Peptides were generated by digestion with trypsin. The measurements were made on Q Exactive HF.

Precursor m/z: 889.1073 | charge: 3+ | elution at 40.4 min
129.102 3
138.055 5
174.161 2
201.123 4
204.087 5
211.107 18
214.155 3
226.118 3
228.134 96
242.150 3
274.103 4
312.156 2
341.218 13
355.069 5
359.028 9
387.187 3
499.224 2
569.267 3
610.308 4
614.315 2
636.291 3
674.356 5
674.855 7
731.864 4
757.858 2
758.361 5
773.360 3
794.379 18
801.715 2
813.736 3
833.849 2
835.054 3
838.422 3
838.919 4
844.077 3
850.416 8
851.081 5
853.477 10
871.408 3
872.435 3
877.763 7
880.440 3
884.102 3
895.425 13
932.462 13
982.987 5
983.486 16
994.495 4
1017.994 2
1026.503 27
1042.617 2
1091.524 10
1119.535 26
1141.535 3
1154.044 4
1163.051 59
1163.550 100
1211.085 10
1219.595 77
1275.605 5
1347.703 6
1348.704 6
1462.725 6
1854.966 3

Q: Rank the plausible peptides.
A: VQISGESTSTNVDKPQVTPQSGSYR
Reliability: almost certain, 99%

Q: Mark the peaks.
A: 569.267 is y5, 794.379 is y7, 895.425 is y8, 994.495 is y9, 1219.595 is y11, 610.308 is y11(2+), 1347.703 is y12, 674.356 is y12(2+), 1462.725 is y13, 731.864 is y13(2+), 838.422 is y15(2+), 932.462 is y17(2+), 982.987 is y18(2+), 1026.503 is y19(2+), 1119.535 is y21(2+), 1163.051 is y22(2+), 228.134 is b2, 341.218 is b3, 614.315 is b6, 880.440 is y16-NH3(2+), 1017.994 is y19-NH3(2+), 1154.044 is y22-H2O(2+), 1211.085 is y23-NH3(2+), 211.107 is b2-NH3, 871.408 is b9-H2O, 201.123 is int. IS, 214.155 is int. QI-CO, 226.118 is int. PQ, 242.150 is int. QI, 274.103 is int. SGE, 387.187 is int. ISGE, 674.855 is y12(2+) 13C, 838.919 is y15(2+) 13C, 1163.550 is y22(2+) 13C, 1348.704 is y12 13C

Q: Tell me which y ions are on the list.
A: y5, y7, y8, y9, y11, y12, y13, y15, y17, y18, y19, y21 and y22.